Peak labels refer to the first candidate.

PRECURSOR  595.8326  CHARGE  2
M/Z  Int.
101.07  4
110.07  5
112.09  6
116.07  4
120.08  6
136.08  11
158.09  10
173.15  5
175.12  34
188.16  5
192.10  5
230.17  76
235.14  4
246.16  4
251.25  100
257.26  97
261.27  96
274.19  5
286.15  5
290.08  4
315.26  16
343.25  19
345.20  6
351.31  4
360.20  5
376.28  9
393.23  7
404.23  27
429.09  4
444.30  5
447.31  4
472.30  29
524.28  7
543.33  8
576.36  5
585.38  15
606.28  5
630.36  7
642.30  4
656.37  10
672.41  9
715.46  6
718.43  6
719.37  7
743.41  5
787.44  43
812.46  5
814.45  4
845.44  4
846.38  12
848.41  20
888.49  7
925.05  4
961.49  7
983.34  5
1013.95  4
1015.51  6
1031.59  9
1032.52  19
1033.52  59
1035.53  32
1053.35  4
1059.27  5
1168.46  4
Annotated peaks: y1 at 175.12; y3 at 404.23; y5 at 606.28; y6 at 719.37; y7 at 848.41; b1 at 343.25; b2 at 472.30; b3 at 585.38; b4 at 672.41; b5 at 787.44; b6 at 888.49; y1-NH3 at 158.09; y2-NH3 at 286.15; a1 at 315.26; a2 at 444.30; Imm-Q at 101.07; Imm-R-NH3 at 112.09; cleaved tag at 230.17
Possible sequences: {"[+229.1629]-IEISDTQR": "99%"}
Theoretical neutral mass: 1189.6506 Da; Observed mass: 1189.651 Da

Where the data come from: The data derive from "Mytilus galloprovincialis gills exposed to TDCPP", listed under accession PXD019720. Species: Mytilus galloprovincialis. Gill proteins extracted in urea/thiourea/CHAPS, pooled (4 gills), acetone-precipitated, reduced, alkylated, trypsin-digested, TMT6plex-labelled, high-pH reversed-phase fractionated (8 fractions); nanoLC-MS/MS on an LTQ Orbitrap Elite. The sample: run type: fraction series; material: gills; mixed conditions: control, solvent control (acetone) and TDCPP 10 µg/L at 7 and 28 days; extract: high pH reversed-phase peptide fraction; fraction: fraction 2. The peptides result from digestion with trypsin. Analysis was carried out on LTQ Orbitrap Elite.